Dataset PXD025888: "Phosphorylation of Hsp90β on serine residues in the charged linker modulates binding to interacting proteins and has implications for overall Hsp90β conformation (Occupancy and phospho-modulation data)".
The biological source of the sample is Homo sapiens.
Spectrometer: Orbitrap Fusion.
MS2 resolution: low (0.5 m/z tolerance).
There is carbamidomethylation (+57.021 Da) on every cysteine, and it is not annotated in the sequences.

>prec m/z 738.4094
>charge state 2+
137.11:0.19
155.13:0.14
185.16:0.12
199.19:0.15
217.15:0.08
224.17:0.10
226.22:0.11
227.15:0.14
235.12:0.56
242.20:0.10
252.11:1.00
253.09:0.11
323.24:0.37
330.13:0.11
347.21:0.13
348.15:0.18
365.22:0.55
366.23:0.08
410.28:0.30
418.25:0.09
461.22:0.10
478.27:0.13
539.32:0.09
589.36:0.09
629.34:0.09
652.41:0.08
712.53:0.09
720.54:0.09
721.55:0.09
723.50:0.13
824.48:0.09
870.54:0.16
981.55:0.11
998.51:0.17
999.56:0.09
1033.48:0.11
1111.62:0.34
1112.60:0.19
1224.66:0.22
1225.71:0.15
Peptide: NHLLQFALESPAK(+8.01) (0.99)
Chemical formula: C61[13C]6H106N16[15N]2O19; Matched intensity: 81%; Bond coverage: 11 of 12; Protein match: E3 ubiquitin-protein ligase RAD18 (RAD18, Q9NS91); Stretches of unproven order: N1-H2
Peaks accounted for: 155.13 y1, 226.22 y2, 323.24 y3, 410.28 y4, 539.32 y5, 652.41 y6, 723.50 y7, 870.54 y8, 998.51 y9, 1111.62 y10, 1224.66 y11, 252.11 b2, 365.22 b3, 478.27 b4, 824.48 b7, 137.11 y1-H2O, 981.55 y9-NH3, 235.12 b2-NH3, 347.21 b3-H2O, 348.15 b3-NH3, 461.22 b4-NH3, 589.36 b5-NH3, 224.17 a2, 366.23 b3 13C, 999.56 y9 13C, 1112.60 y10 13C, 1225.71 y11 13C